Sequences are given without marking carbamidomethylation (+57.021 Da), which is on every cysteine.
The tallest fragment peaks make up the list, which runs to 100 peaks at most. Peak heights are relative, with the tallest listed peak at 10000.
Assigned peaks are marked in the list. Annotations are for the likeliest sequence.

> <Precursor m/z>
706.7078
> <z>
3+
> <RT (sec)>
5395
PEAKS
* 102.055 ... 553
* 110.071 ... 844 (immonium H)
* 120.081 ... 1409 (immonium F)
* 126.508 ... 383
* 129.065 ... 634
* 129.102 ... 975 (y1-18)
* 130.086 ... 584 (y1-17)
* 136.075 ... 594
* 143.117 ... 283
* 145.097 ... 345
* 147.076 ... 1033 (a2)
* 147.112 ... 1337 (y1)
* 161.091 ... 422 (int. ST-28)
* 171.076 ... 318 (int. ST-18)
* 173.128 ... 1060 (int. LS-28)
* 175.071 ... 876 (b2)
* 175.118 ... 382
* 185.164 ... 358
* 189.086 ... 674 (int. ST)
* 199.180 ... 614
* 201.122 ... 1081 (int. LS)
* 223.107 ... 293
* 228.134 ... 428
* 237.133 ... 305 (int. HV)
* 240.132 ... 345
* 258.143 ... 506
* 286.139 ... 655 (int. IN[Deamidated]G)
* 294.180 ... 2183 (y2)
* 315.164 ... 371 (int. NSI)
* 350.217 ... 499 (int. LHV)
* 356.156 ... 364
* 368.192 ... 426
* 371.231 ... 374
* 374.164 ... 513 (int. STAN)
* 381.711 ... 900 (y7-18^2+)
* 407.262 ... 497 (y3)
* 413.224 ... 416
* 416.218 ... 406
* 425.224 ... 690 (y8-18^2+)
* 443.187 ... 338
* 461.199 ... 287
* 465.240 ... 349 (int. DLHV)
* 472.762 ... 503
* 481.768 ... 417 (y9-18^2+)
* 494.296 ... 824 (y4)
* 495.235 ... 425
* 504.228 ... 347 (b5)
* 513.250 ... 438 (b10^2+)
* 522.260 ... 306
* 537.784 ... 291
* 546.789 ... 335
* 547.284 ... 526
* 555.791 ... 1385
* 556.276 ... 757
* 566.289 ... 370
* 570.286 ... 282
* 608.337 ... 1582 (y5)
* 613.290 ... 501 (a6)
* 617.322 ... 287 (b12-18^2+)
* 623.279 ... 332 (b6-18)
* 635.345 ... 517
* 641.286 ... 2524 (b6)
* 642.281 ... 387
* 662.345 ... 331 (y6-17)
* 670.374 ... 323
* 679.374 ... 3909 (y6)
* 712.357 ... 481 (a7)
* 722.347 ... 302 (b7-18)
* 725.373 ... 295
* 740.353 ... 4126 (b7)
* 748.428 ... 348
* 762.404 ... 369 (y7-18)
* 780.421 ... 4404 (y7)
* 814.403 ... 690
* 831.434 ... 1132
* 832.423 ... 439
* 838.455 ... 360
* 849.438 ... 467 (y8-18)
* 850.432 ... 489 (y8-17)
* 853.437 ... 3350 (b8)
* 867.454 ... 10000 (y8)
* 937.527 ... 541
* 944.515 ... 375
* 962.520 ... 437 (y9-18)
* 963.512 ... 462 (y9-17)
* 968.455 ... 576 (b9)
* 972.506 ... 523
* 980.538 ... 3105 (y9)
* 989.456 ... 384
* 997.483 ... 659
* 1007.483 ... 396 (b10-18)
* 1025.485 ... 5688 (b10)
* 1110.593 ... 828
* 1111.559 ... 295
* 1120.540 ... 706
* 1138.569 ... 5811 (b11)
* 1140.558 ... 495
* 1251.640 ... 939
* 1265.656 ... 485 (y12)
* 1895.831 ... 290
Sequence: SSTDLHVIN[Deamidated]GILSTANSIFK
Conf.: almost certain
Modifications: deamidation on N9
Theoretical neutral mass: 2117.1004 Da
Precursor neutral mass: 2117.102 Da

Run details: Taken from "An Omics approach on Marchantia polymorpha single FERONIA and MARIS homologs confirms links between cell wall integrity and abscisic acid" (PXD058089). Sampled organism(s): Marchantia polymorpha. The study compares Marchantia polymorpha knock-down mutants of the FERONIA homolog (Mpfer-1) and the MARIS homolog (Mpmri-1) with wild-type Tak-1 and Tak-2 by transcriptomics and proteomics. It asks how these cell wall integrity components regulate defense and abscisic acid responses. Recorded for this sample: run type: fraction series; material: thallus with rhizoids; pooled conditions: Tak-1, Tak-2, Mpfer-1, Mpmri-1; extract: strong cation exchange fractionation; fraction: SCX fraction 8. For digestion, trypsin was used. Instrument = Q Exactive Plus; fragmentation = HCD.